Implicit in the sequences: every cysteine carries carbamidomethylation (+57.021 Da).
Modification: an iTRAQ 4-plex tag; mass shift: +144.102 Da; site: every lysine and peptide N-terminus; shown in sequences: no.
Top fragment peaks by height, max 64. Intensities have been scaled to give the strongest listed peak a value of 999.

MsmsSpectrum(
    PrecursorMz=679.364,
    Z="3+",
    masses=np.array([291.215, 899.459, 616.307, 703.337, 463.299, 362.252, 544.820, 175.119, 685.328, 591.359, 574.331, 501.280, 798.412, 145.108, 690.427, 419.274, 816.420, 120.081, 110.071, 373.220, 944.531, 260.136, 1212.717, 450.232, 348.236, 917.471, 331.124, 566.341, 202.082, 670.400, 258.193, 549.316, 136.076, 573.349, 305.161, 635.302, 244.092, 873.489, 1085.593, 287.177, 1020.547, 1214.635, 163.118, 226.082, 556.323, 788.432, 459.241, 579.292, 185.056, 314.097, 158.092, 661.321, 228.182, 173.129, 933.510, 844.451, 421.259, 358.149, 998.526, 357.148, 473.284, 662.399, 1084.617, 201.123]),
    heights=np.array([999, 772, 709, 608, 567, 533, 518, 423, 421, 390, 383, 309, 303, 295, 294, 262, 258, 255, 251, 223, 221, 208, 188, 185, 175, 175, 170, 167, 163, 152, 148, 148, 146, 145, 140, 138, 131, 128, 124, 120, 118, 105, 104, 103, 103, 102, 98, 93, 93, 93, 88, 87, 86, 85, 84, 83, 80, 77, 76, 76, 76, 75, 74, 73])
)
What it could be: {"DIQDSLTVSNEVQTAK": "firm, 99%"}
Elemental formula: C80[13C]6H146N22[15N]2O32
Calculated mass: 2035.0677 Da
Intensity explained: 62%
Backbone bonds with an ion: 14 of 15
Taxon: Mus musculus
Order not fixed by the main ion series: N10-E11
Peak assignments: y(1) = 291.215, y(2) = 362.252, y(3) = 463.299, y(4) = 591.359, y(5) = 690.427, y(7) = 933.510, y(8) = 1020.547, b(1) = 260.136, b(2) = 373.220, b(3) = 501.280, b(4) = 616.307, b(5) = 703.337, b(6) = 816.420, b(7) = 917.471, y(4)-H2O = 573.349, y(4)-NH3 = 574.331, y(4)-H2O^2+ = 287.177, b(5)-H2O = 685.328, b(6)-H2O = 798.412, b(7)-H2O = 899.459, b(8)-H2O = 998.526, a(3) = 473.284, a(6) = 788.432, internal SL-CO = 173.129, internal SL = 201.123, internal SN = 202.082, internal QD = 244.092, internal QDS = 331.124, intact tag = 145.108

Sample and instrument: Source organism: Mus musculus. Experimental condition: material: sperm; itraq mix: Cmtm4 knockout and wild type. The protease used was trypsin. Measurements were performed with Q Exactive as the instrument.